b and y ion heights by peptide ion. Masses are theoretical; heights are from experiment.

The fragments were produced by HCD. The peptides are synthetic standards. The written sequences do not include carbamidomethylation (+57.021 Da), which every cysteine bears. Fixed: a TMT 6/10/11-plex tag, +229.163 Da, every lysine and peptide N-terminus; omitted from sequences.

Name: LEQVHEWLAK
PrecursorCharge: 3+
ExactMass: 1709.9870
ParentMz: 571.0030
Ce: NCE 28
	343.2543 = 1 [b1]
	376.2757 = 17 [y1]
	418.7450 = 49 [b5 2+]
	438.2631 = 1 [y5 2+]
	447.3128 = 56 [y2]
	472.2969 = 2 [b2]
	483.2663 = 100 [b6 2+]
	506.7925 = 11 [y6 2+]
	560.3969 = 33 [y3]
	576.3060 = 35 [b7 2+]
	600.3555 = 6 [b3]
	632.8480 = 19 [b8 2+]
	668.3666 = 4 [b9 2+]
	699.4238 = 16 [b4]
	746.4763 = 20 [y4]
	836.4828 = 4 [b5]
	875.5188 = 9 [y5]
	965.5254 = 1 [b6]

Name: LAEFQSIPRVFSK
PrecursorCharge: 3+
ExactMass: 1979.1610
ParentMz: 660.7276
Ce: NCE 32
	343.2543 = 71 [b1]
	376.2757 = 29 [y1]
	414.2914 = 31 [b2]
	463.3078 = 20 [y2]
	481.8029 = 33 [y6 2+]
	538.3449 = 20 [y7 2+]
	543.3340 = 73 [b3]
	581.8609 = 16 [y8 2+]
	610.3762 = 41 [y3]
	636.3691 = 63 [b9 2+]
	645.8902 = 16 [y9 2+]
	685.9033 = 6 [b10 2+]
	690.4024 = 22 [b4]
	709.4446 = 43 [y4]
	719.4244 = 90 [y10 2+]
	783.9457 = 31 [y11 2+]
	818.4610 = 8 [b5]
	819.4643 = 100 [y12 2+]
	905.4930 = 41 [b6]
	962.5984 = 8 [y6]
	1018.5771 = 24 [b7]

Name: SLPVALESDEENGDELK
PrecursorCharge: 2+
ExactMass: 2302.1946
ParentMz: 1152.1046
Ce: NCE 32
	317.2022 = 47 [b1]
	376.2757 = 38 [y1]
	430.2863 = 100 [b2]
	489.3598 = 20 [y2]
	527.3391 = 6 [b3]
	618.4024 = 39 [y3]
	626.4075 = 31 [b4]
	697.4446 = 27 [b5]
	733.4293 = 4 [y4]
	790.4508 = 10 [y5]
	810.5287 = 16 [b6]
	904.4937 = 10 [y6]
	937.4650 = 4 [y15 2+]
	939.5712 = 15 [b7]
	994.0071 = 1 [y16 2+]
	1026.6033 = 3 [b8]
	1033.5364 = 6 [y7]
	1141.6302 = 10 [b9]
	1162.5789 = 13 [y8]
	1270.6729 = 3 [b10]
	1277.6058 = 4 [y9]
	1364.6379 = 9 [y10]
	1399.7155 = 2 [b11]
	1493.6804 = 6 [y11]
	1513.7583 = 1 [b12]
	1606.7645 = 3 [y12]
	1677.8016 = 3 [y13]
	1685.8068 = 2 [b14]
	1873.9229 = 4 [y15]

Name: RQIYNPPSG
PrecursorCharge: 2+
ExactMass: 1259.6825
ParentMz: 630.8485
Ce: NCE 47
	163.0713 = 10 [y2]
	260.1241 = 100 [y3]
	357.1768 = 63 [y4]
	386.2713 = 34 [b1]
	395.7423 = 20 [b4 2+]
	452.7637 = 62 [b5 2+]
	501.2901 = 14 [b6 2+]
	514.3299 = 12 [b2]
	627.4139 = 19 [b3]
	790.4773 = 18 [b4]
	904.5202 = 46 [b5]

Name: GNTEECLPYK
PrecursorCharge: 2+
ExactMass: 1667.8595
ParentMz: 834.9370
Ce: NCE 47
	287.1917 = 60 [b1]
	376.2757 = 94 [y1]
	401.2346 = 72 [b2]
	502.2823 = 51 [b3]
	539.3391 = 25 [y2]
	631.3249 = 100 [b4]
	636.3918 = 62 [y3]
	749.4759 = 5 [y4]
	760.3675 = 86 [b5]
	920.3981 = 34 [b6]
	1033.4822 = 3 [b7]

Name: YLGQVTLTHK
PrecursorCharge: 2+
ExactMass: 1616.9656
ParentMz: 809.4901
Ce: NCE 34
	376.2757 = 98 [y1]
	393.2336 = 100 [b1]
	506.3176 = 63 [b2]
	513.3347 = 88 [y2]
	563.3391 = 30 [b3]
	613.3770 = 13 [y9 2+]
	614.3823 = 70 [y3]
	691.3976 = 53 [b4]
	727.4664 = 32 [y4]
	790.4661 = 49 [b5]
	828.5141 = 65 [y5]
	891.5137 = 39 [b6]
	927.5825 = 26 [y6]
	1004.5978 = 30 [b7]
	1055.6411 = 8 [y7]
	1105.6455 = 44 [b8]
	1112.6625 = 58 [y8]
	1225.7466 = 38 [y9]
	1242.7043 = 16 [b9]

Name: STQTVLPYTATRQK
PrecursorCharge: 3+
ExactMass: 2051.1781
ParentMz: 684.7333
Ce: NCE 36
	317.2022 = 23 [b1]
	376.2757 = 55 [y1]
	418.2499 = 9 [b2]
	504.3343 = 23 [y2]
	546.3085 = 23 [b3]
	548.8193 = 5 [y7 2+]
	597.3456 = 50 [y8 2+]
	647.3562 = 55 [b4]
	653.8876 = 27 [y9 2+]
	703.4219 = 14 [y10 2+]
	746.4246 = 68 [b5]
	753.9457 = 18 [y11 2+]
	774.9328 = 9 [b12 2+]
	817.9750 = 14 [y12 2+]
	859.5087 = 64 [b6]
	868.4988 = 23 [y13 2+]
	933.5679 = 9 [y6]
	1096.6312 = 9 [y7]
	1119.6248 = 5 [b8]
	1193.6840 = 100 [y8]
	1306.7681 = 18 [y9]
	1405.8364 = 9 [y10]
	1506.8842 = 5 [y11]

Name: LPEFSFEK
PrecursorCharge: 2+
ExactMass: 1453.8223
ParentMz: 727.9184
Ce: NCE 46
	343.2543 = 100 [b1]
	376.2757 = 67 [y1]
	440.3070 = 7 [b2]
	505.3183 = 44 [y2]
	569.3496 = 28 [b3]
	652.3867 = 37 [y3]
	716.4180 = 15 [b4]
	739.4188 = 42 [y4]
	803.4501 = 9 [b5]
	886.4872 = 37 [y5]
	1015.5298 = 13 [y6]
	1112.5825 = 43 [y7]

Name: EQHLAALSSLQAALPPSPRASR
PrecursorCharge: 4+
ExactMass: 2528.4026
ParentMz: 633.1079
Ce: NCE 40
	175.1190 = 36 [y1]
	262.1510 = 3 [y2]
	312.6688 = 100 [b3 2+]
	333.1881 = 3 [y3]
	359.2128 = 16 [b1]
	369.2108 = 69 [b4 2+]
	385.7170 = 8 [y7 2+]
	404.7294 = 99 [b5 2+]
	434.2434 = 61 [y8 2+]
	440.2479 = 78 [b6 2+]
	487.2714 = 63 [b2]
	490.7854 = 9 [y9 2+]
	496.7899 = 14 [b7 2+]
	526.3040 = 14 [y10 2+]
	540.3060 = 8 [b8 2+]
	561.8226 = 28 [y11 2+]
	624.3303 = 94 [b3]
	625.8518 = 20 [y12 2+]
	640.3640 = 5 [b10 2+]
	673.3740 = 3 [y6]
	682.3939 = 11 [y13 2+]
	704.3933 = 7 [b11 2+]
	724.4063 = 4 [y21 3+]
	725.9099 = 9 [y14 2+]
	737.4144 = 17 [b4]
	769.4259 = 27 [y15 2+]
	770.4268 = 25 [y7]
	808.4515 = 25 [b5]
	825.9680 = 10 [y16 2+]
	831.9725 = 6 [b14 2+]
	861.4865 = 15 [y17 2+]
	867.4796 = 51 [y8]
	879.4886 = 13 [b6]
	880.4988 = 7 [b15 2+]
	897.0051 = 16 [y18 2+]
	980.5636 = 5 [y9]
	1051.6007 = 4 [y10]

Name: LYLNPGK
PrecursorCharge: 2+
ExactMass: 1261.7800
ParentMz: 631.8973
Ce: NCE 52
	343.2543 = 100 [b1]
	376.2757 = 24 [y1]
	433.2972 = 13 [y2]
	506.3176 = 49 [b2]
	530.3500 = 37 [y3]
	619.4017 = 8 [b3]
	644.3929 = 4 [y4]
	733.4446 = 4 [b4]

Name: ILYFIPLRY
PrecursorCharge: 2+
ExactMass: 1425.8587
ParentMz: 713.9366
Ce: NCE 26
	338.1823 = 5 [y2]
	343.2543 = 61 [b1]
	456.3383 = 35 [b2]
	548.3191 = 26 [y4]
	619.4017 = 28 [b3]
	623.3997 = 58 [b8 2+]
	661.4032 = 15 [y5]
	766.4701 = 36 [b4]
	808.4716 = 29 [y6]
	879.5541 = 77 [b5]
	971.5349 = 50 [y7]
	1084.6190 = 100 [y8]
	1089.6909 = 7 [b7]